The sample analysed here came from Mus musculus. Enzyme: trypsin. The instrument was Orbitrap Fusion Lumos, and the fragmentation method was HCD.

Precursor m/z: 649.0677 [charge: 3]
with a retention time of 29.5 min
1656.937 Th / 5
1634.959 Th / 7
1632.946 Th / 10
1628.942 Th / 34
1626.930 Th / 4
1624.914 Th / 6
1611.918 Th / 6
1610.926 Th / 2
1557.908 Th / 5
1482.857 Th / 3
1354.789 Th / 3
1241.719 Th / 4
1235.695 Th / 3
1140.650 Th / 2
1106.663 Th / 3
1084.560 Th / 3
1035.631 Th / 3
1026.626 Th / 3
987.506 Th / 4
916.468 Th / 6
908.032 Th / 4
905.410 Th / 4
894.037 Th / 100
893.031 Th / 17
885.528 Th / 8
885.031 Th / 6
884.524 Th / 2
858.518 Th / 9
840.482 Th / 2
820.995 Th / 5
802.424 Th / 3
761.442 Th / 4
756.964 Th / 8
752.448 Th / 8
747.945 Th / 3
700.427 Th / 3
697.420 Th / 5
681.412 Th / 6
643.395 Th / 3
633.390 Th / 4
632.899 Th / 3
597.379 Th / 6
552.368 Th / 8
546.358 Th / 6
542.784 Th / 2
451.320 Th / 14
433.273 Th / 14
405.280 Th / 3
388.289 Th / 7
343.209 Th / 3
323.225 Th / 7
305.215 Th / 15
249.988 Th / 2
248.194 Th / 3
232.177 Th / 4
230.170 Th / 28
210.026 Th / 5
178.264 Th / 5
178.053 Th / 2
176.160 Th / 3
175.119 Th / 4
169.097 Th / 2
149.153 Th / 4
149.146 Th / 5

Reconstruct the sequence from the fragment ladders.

The 3+ precursor at m/z 649.0677 corresponds to a neutral mass of 1944.181 Da.

y ions, from the C-terminus, starting at water plus a proton (19.018):
y1 451.320: +432.302 = K(+304.21)
y2 552.368: +101.048 = T
y3 681.412: +129.044 = E
y4 752.448: +71.036 = A
From the final y ion to the whole peptide (MH+): 1192.74 = a gap, not read here

From the N-terminus, the b series, with one proton (1.007) as its origin:
b1 433.273: +432.266 = Q with the terminal +304.21
b2 546.358: +113.085 = L/I
b3 633.390: +87.032 = S
b4 761.442: +128.052 = Q

The complement of y 752.448 lies 432.31 from b 761.442: K(+304.21)

[+304.2071]-QLSQK[+304.2071]AETK[+304.2071], calculated mass 1944.183 Da, is the peptide that was matched. The ladders do not distinguish L from I.

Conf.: confident
What each peak is: 451.320 = y1; 552.368 = y2; 681.412 = y3; 752.448 = y4; 700.427 = y7 2+; 756.964 = y8 2+; 433.273 = b1; 546.358 = b2; 633.390 = b3; 761.442 = b4; 597.379 = b5 2+; 632.899 = b6 2+; 697.420 = b7 2+; 747.945 = b8 2+; 405.280 = a1; 643.395 = prec-NH3 3+; 305.215 = whole tag